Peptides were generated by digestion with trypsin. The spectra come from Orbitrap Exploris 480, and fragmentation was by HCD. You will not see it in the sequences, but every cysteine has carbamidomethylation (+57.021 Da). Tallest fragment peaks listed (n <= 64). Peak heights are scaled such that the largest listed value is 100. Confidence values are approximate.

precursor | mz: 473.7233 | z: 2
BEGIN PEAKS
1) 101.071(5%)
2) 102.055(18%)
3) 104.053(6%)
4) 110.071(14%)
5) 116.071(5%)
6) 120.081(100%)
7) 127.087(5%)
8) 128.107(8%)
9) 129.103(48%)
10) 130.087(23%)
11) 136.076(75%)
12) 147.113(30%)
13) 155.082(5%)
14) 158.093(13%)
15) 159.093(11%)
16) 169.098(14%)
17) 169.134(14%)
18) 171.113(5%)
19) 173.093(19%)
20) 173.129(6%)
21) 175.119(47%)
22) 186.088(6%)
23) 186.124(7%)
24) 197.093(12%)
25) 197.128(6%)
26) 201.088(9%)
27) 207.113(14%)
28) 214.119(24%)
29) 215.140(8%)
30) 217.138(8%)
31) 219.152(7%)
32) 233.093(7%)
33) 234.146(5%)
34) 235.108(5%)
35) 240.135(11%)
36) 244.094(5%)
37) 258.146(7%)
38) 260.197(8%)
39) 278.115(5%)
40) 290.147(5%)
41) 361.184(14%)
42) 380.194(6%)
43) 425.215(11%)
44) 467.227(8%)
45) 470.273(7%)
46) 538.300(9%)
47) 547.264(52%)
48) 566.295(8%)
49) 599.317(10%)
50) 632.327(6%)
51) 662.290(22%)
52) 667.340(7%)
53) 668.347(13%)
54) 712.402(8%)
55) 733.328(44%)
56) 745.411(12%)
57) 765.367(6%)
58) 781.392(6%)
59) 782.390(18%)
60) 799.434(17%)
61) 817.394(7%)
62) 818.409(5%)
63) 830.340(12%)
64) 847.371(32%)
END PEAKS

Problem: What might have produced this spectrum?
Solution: VNADWADR - secure, 99%

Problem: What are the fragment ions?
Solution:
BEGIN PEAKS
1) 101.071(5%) unassigned
2) 102.055(18%) unassigned
3) 104.053(6%) unassigned
4) 110.071(14%) unassigned
5) 116.071(5%) unassigned
6) 120.081(100%) unassigned
7) 127.087(5%) unassigned
8) 128.107(8%) unassigned
9) 129.103(48%) unassigned
10) 130.087(23%) unassigned
11) 136.076(75%) unassigned
12) 147.113(30%) unassigned
13) 155.082(5%) unassigned
14) 158.093(13%) y1-NH3
15) 159.093(11%) imm. W
16) 169.098(14%) unassigned
17) 169.134(14%) unassigned
18) 171.113(5%) unassigned
19) 173.093(19%) unassigned
20) 173.129(6%) unassigned
21) 175.119(47%) y1
22) 186.088(6%) unassigned
23) 186.124(7%) a2
24) 197.093(12%) b2-NH3
25) 197.128(6%) unassigned
26) 201.088(9%) unassigned
27) 207.113(14%) unassigned
28) 214.119(24%) b2
29) 215.140(8%) unassigned
30) 217.138(8%) unassigned
31) 219.152(7%) unassigned
32) 233.093(7%) unassigned
33) 234.146(5%) unassigned
34) 235.108(5%) unassigned
35) 240.135(11%) unassigned
36) 244.094(5%) unassigned
37) 258.146(7%) unassigned
38) 260.197(8%) unassigned
39) 278.115(5%) unassigned
40) 290.147(5%) y2
41) 361.184(14%) y3
42) 380.194(6%) unassigned
43) 425.215(11%) unassigned
44) 467.227(8%) unassigned
45) 470.273(7%) unassigned
46) 538.300(9%) unassigned
47) 547.264(52%) y4
48) 566.295(8%) unassigned
49) 599.317(10%) unassigned
50) 632.327(6%) unassigned
51) 662.290(22%) y5
52) 667.340(7%) unassigned
53) 668.347(13%) unassigned
54) 712.402(8%) unassigned
55) 733.328(44%) y6
56) 745.411(12%) unassigned
57) 765.367(6%) unassigned
58) 781.392(6%) unassigned
59) 782.390(18%) unassigned
60) 799.434(17%) unassigned
61) 817.394(7%) unassigned
62) 818.409(5%) unassigned
63) 830.340(12%) y7-NH3
64) 847.371(32%) y7
END PEAKS

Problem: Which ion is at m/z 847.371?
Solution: The ion at m/z 847.371 is y7, corresponding to the last 7 residues (NADWADR), charge 1+.

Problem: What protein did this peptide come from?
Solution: Amidase domain-containing protein (A0A8R2DJE9), residues 433 to 440; the same sequence is also encoded elsewhere (other genes: 2).